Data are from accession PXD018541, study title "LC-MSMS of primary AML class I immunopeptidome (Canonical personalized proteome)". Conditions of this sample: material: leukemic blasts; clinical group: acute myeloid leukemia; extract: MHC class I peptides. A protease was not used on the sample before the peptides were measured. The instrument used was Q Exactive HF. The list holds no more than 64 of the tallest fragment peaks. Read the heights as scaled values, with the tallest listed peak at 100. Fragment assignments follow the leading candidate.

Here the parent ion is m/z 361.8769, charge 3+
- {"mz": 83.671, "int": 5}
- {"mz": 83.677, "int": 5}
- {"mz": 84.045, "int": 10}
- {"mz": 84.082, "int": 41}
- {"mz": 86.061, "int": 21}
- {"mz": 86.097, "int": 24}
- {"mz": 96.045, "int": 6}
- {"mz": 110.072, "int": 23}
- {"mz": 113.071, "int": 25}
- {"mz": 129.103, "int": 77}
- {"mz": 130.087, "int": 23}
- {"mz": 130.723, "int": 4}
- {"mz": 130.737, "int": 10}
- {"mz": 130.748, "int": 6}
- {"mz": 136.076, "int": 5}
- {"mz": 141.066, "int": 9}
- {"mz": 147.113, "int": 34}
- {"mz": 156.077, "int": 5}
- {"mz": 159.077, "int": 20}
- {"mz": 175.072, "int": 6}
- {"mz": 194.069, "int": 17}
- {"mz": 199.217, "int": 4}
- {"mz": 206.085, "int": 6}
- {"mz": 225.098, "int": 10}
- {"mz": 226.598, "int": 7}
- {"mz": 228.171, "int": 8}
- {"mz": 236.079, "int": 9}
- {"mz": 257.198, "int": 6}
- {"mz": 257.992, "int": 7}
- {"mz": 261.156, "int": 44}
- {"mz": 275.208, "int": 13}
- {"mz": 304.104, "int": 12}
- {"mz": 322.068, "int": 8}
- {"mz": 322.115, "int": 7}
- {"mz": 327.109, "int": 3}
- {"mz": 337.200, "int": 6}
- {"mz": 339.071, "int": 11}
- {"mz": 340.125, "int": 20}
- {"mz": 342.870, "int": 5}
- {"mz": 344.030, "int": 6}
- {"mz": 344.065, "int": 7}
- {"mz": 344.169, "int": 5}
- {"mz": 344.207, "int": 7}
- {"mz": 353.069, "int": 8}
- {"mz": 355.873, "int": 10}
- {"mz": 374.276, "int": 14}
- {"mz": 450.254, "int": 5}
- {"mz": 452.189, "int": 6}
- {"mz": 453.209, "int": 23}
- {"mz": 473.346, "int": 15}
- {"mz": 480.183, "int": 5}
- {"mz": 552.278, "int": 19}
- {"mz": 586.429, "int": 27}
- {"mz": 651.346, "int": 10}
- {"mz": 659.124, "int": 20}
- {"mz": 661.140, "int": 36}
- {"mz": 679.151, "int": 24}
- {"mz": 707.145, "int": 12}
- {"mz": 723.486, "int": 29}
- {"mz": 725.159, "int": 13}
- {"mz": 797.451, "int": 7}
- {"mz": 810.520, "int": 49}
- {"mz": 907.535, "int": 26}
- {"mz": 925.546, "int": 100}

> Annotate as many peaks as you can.
mz,ion
925.546,y8
129.103,y1-H2O
810.520,y7
84.082,immonium K-NH3
147.113,y1
723.486,y6
586.429,y5
907.535,y8-H2O
86.097,immonium L/I
453.209,internal DSHL
110.072,immonium H
130.087,y1-NH3
159.077,b2
340.125,internal DSH
473.346,y4
374.276,y3
275.208,y2
355.873,precursor-H2O+++
225.098,internal SH
141.066,b2-H2O
228.171,internal VK
322.115,internal DSH-H2O
257.198,y2-H2O
342.870,y9+++
480.183,b5-H2O

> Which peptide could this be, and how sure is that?
GTDSHLVVKK (0.99)